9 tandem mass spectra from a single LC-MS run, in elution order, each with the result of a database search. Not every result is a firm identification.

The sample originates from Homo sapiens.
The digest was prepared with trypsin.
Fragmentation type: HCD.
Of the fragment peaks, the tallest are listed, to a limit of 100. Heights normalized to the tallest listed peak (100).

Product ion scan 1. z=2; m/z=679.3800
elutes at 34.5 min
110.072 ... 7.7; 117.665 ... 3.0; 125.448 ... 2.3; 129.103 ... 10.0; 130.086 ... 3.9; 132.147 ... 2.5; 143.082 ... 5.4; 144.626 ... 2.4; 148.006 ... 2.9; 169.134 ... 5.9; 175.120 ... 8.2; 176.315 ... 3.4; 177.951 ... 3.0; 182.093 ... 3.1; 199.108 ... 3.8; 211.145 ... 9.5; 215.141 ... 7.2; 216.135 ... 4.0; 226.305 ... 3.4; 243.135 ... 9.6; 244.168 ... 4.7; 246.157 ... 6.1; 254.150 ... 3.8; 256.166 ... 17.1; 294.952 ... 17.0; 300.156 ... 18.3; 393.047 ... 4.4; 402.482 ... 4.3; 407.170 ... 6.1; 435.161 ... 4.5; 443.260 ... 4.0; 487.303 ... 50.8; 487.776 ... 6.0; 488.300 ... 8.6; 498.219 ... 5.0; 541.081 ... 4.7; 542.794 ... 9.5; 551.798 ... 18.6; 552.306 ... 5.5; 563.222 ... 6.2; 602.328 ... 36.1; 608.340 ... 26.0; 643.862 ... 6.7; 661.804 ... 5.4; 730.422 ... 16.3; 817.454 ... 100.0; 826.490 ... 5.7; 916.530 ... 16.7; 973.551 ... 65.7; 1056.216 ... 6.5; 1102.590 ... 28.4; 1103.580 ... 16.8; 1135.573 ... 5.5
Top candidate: AALEGVSKDLQAR
Confidence: 0.99
Species: Homo sapiens
Residues whose order the peaks leave open: L10-Q11
Ions assigned:
b(2)+: 143.08
y(1)+: 175.12
internal-LE-CO: 215.14
internal-SK: 216.14
internal-LE: 243.14
y(2)+: 246.16
b(3)+: 256.17
internal-LEG: 300.16
y(4)+: 487.30
y(10)-H2O++: 542.79
y(10)++: 551.80
y(5)+: 602.33
y(11)++: 608.34
y(12)++: 643.86
y(6)+: 730.42
y(7)+: 817.45
y(8)+: 916.53
y(9)+: 973.55
y(10)+: 1102.59

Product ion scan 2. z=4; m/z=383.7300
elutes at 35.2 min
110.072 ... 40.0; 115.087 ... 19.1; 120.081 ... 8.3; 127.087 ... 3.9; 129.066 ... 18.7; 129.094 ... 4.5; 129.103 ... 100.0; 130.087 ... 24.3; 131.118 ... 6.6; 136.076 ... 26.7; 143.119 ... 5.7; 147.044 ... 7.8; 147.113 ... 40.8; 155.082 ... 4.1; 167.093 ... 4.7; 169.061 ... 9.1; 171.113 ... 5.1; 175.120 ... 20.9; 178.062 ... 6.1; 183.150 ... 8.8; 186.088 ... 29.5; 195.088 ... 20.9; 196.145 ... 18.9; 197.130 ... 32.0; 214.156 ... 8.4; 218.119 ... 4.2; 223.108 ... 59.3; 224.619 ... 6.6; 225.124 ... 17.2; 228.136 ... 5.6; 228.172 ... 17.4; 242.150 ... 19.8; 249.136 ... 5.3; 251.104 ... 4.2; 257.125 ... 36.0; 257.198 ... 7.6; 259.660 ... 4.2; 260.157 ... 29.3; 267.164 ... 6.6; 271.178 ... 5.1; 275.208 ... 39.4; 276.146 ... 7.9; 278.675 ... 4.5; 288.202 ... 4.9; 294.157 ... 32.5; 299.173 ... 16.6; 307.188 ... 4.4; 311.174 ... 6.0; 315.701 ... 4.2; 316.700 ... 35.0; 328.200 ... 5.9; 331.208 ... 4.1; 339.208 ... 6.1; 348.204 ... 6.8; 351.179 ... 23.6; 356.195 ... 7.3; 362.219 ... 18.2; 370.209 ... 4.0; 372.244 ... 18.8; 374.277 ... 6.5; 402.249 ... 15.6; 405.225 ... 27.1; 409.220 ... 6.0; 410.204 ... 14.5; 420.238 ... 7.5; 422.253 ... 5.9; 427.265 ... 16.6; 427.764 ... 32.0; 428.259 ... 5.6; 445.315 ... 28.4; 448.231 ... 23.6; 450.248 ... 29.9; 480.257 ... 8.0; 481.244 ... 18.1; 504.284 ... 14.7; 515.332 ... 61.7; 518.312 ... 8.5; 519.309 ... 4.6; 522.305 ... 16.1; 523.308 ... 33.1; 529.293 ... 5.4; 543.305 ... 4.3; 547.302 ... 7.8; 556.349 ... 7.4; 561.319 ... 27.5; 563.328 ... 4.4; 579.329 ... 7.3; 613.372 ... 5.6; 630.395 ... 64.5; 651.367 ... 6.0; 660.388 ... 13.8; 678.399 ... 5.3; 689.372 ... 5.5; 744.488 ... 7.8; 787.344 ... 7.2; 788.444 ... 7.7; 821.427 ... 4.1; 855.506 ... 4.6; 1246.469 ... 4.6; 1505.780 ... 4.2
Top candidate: VGHVGPLQ(deam)IGQAVKK
Confidence: 0.70
Next best: VGHVGPLQIGQAVKK isolated at M+1 (0.30)
Species: Homo sapiens
Ions assigned for the leading candidate:
imm. H: 110.07
a(2)+: 129.10
y(1)-NH3+: 130.09
y(1)+: 147.11
internal-GQA: 257.13
y(2)-H2O+: 257.20
y(2)+: 275.21
b(3)-H2O+: 276.15
y(5)-NH3++: 278.68
b(3)+: 294.16
internal-IGQ: 299.17
y(6)-NH3++: 307.19
y(6)++: 315.70
internal-GHVG: 351.18
internal-GQAV: 356.20
internal-IGQA: 370.21
y(7)++: 372.24
y(3)+: 374.28
a(5)+: 422.25
internal-QAVK: 427.27
y(4)+: 445.32
b(5)+: 450.25
a(6)+: 519.31
b(6)-H2O+: 529.29
b(6)+: 547.30
y(5)-NH3+: 556.35
y(6)-NH3+: 613.37
y(6)+: 630.40
b(7)+: 660.39

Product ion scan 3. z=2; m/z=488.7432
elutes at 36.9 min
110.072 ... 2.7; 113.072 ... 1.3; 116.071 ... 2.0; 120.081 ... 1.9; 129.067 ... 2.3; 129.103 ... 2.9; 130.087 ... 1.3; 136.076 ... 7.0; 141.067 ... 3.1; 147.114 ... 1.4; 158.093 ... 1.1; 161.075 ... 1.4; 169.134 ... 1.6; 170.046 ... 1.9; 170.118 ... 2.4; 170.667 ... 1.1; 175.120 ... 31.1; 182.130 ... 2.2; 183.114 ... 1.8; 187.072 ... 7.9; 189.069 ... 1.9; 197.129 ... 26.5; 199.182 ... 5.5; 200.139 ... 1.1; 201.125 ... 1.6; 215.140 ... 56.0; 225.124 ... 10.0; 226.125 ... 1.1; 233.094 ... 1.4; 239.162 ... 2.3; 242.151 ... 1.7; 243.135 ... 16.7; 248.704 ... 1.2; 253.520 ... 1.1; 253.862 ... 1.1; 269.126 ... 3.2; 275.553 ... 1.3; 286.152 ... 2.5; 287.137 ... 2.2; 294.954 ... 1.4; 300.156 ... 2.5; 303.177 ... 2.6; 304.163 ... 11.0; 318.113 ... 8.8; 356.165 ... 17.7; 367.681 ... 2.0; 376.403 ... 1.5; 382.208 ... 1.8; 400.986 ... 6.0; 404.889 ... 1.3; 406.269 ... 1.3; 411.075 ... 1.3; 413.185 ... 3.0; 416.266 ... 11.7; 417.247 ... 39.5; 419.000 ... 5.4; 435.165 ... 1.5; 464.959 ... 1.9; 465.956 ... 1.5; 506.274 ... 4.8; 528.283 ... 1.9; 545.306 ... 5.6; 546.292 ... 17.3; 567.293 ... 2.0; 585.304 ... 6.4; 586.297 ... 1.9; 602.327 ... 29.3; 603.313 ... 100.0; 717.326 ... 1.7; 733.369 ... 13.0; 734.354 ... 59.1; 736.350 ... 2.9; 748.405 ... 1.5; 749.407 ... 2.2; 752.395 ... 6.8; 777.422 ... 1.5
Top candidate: ELMGELQ(deam)R
Confidence: 0.99
Species: Homo sapiens
Residues whose order the peaks leave open: E1-L2
Ions assigned:
y(1)-NH3+: 158.09
internal-MG-CO: 161.08
y(1)+: 175.12
internal-GE: 187.07
internal-MG: 189.07
a(2)+: 215.14
b(2)-H2O+: 225.12
b(2)+: 243.14
y(2)-H2O+: 286.15
y(2)-NH3+: 287.14
internal-GEL: 300.16
y(2)+: 304.16
internal-MGE: 318.11
b(3)-H2O+: 356.17
y(6)++: 367.68
b(4)-H2O+: 413.19
y(3)+: 417.25
y(4)-H2O+: 528.28
y(4)+: 546.29
y(5)-H2O+: 585.30
y(5)+: 603.31
y(6)-NH3+: 717.33
y(6)+: 734.35

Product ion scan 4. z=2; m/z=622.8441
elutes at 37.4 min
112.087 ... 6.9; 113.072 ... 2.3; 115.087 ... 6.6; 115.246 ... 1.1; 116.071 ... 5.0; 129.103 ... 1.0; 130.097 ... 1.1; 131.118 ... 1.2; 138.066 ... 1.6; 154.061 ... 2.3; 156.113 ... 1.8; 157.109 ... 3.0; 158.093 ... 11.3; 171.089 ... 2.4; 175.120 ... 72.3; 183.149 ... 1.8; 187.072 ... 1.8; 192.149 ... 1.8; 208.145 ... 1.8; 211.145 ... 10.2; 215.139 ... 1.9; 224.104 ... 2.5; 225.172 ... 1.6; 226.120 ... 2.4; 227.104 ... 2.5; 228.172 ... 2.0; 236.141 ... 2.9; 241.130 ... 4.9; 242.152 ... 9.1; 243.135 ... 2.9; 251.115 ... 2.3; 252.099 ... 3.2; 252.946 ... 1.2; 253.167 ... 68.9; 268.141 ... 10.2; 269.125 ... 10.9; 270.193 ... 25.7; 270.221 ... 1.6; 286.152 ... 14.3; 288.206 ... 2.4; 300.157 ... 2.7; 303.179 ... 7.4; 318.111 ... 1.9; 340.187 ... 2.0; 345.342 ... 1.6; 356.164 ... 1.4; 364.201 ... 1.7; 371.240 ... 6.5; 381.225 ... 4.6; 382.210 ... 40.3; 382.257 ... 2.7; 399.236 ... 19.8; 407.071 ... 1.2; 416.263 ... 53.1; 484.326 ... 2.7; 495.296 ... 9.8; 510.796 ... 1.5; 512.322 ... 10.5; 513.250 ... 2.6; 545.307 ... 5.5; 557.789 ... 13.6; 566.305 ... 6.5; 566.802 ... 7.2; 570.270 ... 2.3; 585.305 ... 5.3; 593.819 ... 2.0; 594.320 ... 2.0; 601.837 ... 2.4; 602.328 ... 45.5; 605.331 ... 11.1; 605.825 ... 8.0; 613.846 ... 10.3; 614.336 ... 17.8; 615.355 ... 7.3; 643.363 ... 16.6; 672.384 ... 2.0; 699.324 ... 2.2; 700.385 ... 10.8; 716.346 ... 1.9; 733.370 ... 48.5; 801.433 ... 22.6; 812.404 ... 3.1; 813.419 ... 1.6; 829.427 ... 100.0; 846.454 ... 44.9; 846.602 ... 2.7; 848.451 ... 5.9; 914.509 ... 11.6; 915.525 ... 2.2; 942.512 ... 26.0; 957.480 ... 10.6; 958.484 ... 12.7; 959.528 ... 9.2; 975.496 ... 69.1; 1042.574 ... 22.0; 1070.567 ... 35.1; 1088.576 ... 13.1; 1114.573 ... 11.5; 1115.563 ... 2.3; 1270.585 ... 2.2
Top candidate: LRELMGELQR
Confidence: 0.99
Species: Homo sapiens
Residues whose order the peaks leave open: none
Ions assigned:
imm. R-NH3: 112.09
y(1)-H2O+: 157.11
y(1)-NH3+: 158.09
y(1)+: 175.12
internal-GE: 187.07
internal-EL-CO: 215.14
internal-LQ: 242.15
internal-EL: 243.14
b(2)-NH3+: 253.17
b(2)+: 270.19
y(2)-NH3+: 286.15
internal-GEL: 300.16
y(2)+: 303.18
internal-MGE: 318.11
a(3)+: 371.24
b(3)-H2O+: 381.23
b(3)-NH3+: 382.21
b(3)+: 399.24
y(3)+: 416.26
a(4)+: 484.33
b(4)-NH3+: 495.30
b(4)+: 512.32
y(4)+: 545.31
y(9)-NH3++: 557.79
y(9)++: 566.31
y(9)++ iso1: 566.80
y(5)-NH3+: 585.31
y(5)+: 602.33
p-H2O++: 613.85
p-NH3++: 614.34
b(5)+: 643.36
b(6)+: 700.39
y(6)-NH3+: 716.35
y(6)+: 733.37
a(7)+: 801.43
b(7)-NH3+: 812.40
b(7)+: 829.43
y(7)+: 846.45
b(8)+: 942.51
y(8)-H2O+: 957.48
y(8)-H2O+ iso1: 958.48
y(8)+: 975.50
a(9)+: 1042.57
b(9)+: 1070.57
y(9)-NH3+: 1114.57

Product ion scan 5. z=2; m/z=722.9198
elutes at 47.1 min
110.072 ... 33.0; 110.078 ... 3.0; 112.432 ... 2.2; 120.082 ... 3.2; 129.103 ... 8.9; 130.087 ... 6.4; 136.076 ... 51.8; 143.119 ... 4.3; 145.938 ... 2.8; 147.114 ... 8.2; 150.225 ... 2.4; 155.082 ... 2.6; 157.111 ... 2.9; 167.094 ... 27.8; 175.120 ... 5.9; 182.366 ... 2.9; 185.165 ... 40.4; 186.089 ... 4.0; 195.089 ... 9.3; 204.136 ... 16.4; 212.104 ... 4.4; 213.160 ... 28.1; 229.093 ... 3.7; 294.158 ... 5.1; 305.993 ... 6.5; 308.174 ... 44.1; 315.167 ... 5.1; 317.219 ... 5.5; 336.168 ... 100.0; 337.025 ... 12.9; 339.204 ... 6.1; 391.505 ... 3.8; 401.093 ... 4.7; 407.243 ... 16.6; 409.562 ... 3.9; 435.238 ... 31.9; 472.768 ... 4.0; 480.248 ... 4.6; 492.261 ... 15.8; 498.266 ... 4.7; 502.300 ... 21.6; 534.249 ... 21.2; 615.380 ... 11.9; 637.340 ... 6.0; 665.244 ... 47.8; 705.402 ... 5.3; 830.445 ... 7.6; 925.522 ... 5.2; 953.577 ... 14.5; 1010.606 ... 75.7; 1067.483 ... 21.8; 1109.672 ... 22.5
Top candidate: (ac)-VGHVGPLQIGQAVK
Confidence: 0.99
Species: Homo sapiens
Residues whose order the peaks leave open: V1-H3, P6-Q8, G10-Q11, A12-V13
Ions assigned:
imm. H: 110.07
y(1)-H2O+: 129.10
y(1)-NH3+: 130.09
y(1)+: 147.11
internal-GP: 155.08
internal-GH-CO: 167.09
internal-GQ: 186.09
internal-GH: 195.09
internal-GHV: 294.16
a(3)+: 308.17
y(3)+: 317.22
b(3)+: 336.17
internal-PLQ: 339.20
a(4)+: 407.24
b(4)+: 435.24
b(5)+: 492.26
y(5)+: 502.30
y(6)+: 615.38
b(8)+: 830.45
b(9)-H2O+: 925.52
y(9)+: 953.58
y(10)+: 1010.61
y(11)+: 1109.67

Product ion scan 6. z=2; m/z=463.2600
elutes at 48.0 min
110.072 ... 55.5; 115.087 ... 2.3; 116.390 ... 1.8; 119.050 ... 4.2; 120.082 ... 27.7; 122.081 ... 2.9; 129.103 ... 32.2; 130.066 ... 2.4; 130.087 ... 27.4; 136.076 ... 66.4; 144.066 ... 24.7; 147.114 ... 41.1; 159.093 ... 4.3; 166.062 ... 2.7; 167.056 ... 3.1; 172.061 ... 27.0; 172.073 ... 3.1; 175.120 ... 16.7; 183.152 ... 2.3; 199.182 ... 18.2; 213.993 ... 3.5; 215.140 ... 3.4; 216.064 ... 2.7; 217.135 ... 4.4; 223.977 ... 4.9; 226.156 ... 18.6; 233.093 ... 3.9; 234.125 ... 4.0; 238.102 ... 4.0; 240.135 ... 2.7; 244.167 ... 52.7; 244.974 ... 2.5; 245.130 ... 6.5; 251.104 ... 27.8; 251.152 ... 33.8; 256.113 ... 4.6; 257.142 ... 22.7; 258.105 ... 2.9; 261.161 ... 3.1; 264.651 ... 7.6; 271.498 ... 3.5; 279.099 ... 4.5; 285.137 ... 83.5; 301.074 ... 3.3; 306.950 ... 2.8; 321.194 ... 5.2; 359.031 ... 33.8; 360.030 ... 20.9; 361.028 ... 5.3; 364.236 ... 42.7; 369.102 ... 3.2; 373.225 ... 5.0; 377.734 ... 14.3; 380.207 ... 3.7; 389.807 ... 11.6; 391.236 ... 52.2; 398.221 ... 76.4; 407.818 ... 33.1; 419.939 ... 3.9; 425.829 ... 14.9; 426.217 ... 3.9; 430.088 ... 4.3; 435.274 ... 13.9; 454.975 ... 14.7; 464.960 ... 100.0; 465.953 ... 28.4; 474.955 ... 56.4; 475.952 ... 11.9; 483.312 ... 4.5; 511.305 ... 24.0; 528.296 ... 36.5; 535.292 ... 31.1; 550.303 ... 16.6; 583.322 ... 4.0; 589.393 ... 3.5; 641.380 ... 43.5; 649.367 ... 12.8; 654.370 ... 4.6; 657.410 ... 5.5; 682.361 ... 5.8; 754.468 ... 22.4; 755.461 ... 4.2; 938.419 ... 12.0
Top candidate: (ac)-EILHFPK
Confidence: 0.90
Residues whose order the peaks leave open: none
Ions assigned:
imm. H: 110.07
imm. F: 120.08
y(1)-H2O+: 129.10
y(1)-NH3+: 130.09
a(1)+: 144.07
y(1)+: 147.11
b(1)+: 172.06
y(2)-H2O+: 226.16
y(2)+: 244.17
y(4)++: 264.65
y(5)++: 321.19
internal-ILH: 364.24
y(3)-H2O+: 373.23
y(6)++: 377.73
y(3)+: 391.24
internal-LHF: 398.22
internal-ILHF: 511.31
y(4)+: 528.30
b(4)+: 535.29
y(5)+: 641.38
b(5)+: 682.36
y(6)+: 754.47

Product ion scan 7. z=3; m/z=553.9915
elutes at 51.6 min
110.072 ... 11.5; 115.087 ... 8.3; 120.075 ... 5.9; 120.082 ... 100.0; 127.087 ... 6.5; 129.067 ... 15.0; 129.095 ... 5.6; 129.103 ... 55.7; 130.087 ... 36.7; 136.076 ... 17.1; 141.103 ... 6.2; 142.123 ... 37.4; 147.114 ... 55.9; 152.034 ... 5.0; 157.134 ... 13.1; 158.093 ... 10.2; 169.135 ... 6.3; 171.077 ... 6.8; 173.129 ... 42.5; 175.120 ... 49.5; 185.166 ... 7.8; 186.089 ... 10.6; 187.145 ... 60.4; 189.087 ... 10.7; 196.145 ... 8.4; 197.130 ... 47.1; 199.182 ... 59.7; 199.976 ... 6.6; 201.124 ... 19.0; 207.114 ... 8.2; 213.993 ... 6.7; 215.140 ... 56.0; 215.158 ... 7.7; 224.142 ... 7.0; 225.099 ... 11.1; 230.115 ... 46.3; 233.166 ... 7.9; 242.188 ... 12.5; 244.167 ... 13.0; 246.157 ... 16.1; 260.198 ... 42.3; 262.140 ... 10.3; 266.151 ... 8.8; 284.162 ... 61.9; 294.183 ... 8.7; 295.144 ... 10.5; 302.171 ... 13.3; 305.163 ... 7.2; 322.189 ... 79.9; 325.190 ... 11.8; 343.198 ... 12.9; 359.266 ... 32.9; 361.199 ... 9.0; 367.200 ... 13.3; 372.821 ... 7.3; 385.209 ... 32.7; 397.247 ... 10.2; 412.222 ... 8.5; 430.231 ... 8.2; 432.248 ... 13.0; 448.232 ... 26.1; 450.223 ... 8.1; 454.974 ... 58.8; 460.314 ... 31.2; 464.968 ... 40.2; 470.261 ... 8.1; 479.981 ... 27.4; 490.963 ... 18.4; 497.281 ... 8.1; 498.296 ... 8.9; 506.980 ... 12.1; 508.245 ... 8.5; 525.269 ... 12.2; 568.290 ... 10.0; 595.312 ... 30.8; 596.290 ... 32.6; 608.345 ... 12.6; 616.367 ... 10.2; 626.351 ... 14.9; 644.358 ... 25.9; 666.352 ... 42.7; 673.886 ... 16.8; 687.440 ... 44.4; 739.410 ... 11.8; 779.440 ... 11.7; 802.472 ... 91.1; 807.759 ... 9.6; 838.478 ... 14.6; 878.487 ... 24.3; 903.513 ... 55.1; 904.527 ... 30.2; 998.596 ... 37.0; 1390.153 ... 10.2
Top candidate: ITSLTQLTDNLTVLK
Confidence: 0.99
Species: Homo sapiens
Residues whose order the peaks leave open: I1-T2, L4-Q6, N10-L11
Ions assigned:
y(1)-H2O+: 129.10
y(1)-NH3+: 130.09
y(1)+: 147.11
a(2)+: 187.15
b(2)-H2O+: 197.13
b(2)+: 215.14
y(2)-H2O+: 242.19
y(2)+: 260.20
b(3)-H2O+: 284.16
b(3)+: 302.17
internal-LTQ-H2O: 325.19
internal-LTQ: 343.20
y(3)+: 359.27
b(4)-H2O+: 397.25
internal-SLTQ: 430.23
y(4)+: 460.31
b(5)-H2O+: 498.30
a(6)+: 616.37
b(6)-H2O+: 626.35
b(6)+: 644.36
y(6)+: 687.44
y(7)+: 802.47
y(8)+: 903.51
y(9)-H2O+: 998.60

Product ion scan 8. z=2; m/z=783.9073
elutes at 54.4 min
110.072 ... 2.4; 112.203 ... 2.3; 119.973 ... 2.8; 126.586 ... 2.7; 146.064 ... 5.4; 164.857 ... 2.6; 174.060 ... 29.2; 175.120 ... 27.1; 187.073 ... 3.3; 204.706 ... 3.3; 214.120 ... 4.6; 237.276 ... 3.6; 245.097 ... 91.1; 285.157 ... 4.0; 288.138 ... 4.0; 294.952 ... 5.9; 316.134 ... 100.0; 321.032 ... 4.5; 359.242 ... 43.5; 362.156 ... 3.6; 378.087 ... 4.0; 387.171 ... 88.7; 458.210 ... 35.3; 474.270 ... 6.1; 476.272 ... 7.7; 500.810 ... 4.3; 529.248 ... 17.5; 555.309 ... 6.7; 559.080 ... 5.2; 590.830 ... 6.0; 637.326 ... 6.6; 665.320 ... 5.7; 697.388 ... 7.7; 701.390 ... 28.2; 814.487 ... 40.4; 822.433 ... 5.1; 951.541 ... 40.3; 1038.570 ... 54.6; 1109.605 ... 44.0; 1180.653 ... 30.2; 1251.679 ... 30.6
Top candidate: (ac)-MAAAAASHLNLDALR
Confidence: 0.99
Species: Homo sapiens
Residues whose order the peaks leave open: N10-L11, A13-L14
Ions assigned:
imm. H: 110.07
a(1)+: 146.06
b(1)+: 174.06
y(1)+: 175.12
internal-DA: 187.07
internal-AAA: 214.12
b(2)+: 245.10
internal-AAAA: 285.16
a(3)+: 288.14
b(3)+: 316.13
y(3)+: 359.24
b(4)+: 387.17
b(5)+: 458.21
y(4)+: 474.27
y(8)++: 476.27
b(6)+: 529.25
y(10)++: 555.31
y(11)++: 590.83
y(14)++: 697.39
y(6)+: 701.39
y(7)+: 814.49
y(8)+: 951.54
y(9)+: 1038.57
y(10)+: 1109.61
y(11)+: 1180.65
y(12)+: 1251.68

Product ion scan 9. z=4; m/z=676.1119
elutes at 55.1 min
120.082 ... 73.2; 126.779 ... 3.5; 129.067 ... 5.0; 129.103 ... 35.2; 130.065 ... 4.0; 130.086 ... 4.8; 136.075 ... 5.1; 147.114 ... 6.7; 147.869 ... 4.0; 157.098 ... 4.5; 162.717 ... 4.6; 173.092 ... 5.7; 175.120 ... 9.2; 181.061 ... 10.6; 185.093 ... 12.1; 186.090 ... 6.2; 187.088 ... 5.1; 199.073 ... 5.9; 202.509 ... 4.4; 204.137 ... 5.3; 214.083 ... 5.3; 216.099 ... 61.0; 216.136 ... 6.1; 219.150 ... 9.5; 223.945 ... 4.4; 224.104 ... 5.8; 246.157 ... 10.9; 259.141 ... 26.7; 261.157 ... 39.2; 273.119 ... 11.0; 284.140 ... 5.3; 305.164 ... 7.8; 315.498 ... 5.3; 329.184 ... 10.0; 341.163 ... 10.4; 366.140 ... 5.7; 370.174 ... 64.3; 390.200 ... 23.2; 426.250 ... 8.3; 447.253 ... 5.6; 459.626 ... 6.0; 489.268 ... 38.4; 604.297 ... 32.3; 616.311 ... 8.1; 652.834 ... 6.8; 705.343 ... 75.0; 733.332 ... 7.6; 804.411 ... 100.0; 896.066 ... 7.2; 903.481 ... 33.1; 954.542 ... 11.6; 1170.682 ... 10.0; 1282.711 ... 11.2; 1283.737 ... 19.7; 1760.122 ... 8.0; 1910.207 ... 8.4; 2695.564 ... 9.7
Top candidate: SQLSKPWGITALPSGQFVVTDVEGGK
Confidence: 0.90
Species: Homo sapiens
Residues whose order the peaks leave open: S1-Q2, S4-L12, P13-F17
Ions assigned:
imm. F: 120.08
y(1)-H2O+: 129.10
y(1)-NH3+: 130.09
y(1)+: 147.11
internal-PS-CO: 157.10
internal-TA: 173.09
internal-PS: 185.09
internal-GQ: 186.09
y(4)-NH3++: 187.09
b(2)-NH3+: 199.07
y(2)+: 204.14
b(2)+: 216.10
internal-SK: 216.14
y(3)+: 261.16
internal-SGQ: 273.12
internal-PW: 284.14
b(3)+: 329.18
internal-PWG: 341.16
internal-PSGQ: 370.17
y(4)+: 390.20
y(5)+: 489.27
y(6)+: 604.30
internal-PSGQFV: 616.31
y(13)-H2O++: 652.83
y(7)+: 705.34
y(8)+: 804.41
y(9)+: 903.48
b(12)+: 1282.71